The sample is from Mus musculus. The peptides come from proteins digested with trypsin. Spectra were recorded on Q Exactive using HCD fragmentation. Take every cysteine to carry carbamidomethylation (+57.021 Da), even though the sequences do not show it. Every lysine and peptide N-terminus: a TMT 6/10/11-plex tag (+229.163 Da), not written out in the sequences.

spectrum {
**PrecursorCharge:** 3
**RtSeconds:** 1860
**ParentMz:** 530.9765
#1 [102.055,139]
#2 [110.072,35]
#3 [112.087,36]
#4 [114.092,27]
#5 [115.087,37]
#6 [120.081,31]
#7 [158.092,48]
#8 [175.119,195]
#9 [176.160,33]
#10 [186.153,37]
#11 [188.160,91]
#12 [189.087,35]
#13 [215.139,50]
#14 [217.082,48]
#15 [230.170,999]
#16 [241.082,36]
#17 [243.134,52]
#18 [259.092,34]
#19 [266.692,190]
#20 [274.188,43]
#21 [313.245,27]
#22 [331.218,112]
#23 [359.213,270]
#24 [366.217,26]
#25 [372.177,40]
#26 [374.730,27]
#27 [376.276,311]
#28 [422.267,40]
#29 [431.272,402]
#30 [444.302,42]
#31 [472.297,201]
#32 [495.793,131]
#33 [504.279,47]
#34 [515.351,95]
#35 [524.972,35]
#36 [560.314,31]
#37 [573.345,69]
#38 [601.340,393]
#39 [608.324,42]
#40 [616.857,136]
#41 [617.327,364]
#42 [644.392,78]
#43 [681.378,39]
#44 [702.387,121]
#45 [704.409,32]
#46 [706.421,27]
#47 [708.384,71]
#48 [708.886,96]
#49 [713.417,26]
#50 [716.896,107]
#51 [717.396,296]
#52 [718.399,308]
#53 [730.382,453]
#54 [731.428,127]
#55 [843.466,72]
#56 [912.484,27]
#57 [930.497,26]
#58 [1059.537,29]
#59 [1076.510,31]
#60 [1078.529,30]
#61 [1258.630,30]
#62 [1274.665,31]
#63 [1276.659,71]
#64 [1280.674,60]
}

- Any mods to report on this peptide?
  No, none to report.

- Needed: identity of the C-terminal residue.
  R (arginine).

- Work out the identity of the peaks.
  * 230.170 = whole tag
* 730.382 = b(4)
* 431.272 = y(5)++
* 601.340 = b(3)
* 359.213 = b(1)
* 472.297 = b(2)
* 175.119 = y(1)
* 102.055 = imm. E
* 616.857 = y(8)++
* 495.793 = y(6)++
* 731.428 = y(4)-NH3
* 702.387 = a(4)
* 331.218 = a(1)
* 843.466 = b(5)
* 573.345 = a(3)
* 158.092 = y(1)-NH3
* 444.302 = a(2)
* 422.267 = y(5)-H2O++
* 372.177 = internal IEE
* 112.087 = imm. R-NH3
* 524.972 = p-H2O+++
* 560.314 = y(7)++
* 374.730 = y(4)++
* 366.217 = y(4)-NH3++

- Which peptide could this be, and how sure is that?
  - EIEELKSER, 0.99

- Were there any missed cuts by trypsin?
  After K6; 1 in total.